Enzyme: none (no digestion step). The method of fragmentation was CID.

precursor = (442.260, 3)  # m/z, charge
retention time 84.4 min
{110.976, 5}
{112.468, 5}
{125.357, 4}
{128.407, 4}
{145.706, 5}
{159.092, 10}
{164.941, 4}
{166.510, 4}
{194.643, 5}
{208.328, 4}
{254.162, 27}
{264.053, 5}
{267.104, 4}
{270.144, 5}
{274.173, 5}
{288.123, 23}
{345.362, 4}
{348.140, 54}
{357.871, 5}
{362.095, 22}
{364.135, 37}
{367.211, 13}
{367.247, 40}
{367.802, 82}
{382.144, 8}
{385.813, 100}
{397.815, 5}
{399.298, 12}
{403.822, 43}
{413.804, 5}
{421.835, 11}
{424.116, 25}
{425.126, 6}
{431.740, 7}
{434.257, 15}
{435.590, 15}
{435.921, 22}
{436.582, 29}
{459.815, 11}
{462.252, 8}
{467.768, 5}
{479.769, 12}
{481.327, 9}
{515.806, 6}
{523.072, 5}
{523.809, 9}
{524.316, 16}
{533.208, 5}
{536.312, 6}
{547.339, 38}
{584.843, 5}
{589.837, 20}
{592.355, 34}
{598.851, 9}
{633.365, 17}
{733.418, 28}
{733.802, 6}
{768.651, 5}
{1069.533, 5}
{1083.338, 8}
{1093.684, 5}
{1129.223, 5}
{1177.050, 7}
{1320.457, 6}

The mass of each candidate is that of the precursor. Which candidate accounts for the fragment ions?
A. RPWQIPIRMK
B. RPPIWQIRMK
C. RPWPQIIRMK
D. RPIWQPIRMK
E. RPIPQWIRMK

The answer is E. A count of matched b and y ions gives 8 for A, 8 for B, 8 for C, 10 for D and 13 for E.

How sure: 0.99
Labelled peaks: 159.092 (W immonium), 254.162 (b2), 274.173 (y4++), 367.211 (y5++), 367.247 (b3), 434.257 (y3), 436.582 (parent-NH3+++), 479.769 (y7++), 515.806 (b8-NH3++), 524.316 (b8++), 536.312 (y8++), 547.339 (y4), 584.843 (y9++), 589.837 (b9++), 592.355 (b5), 733.418 (y5)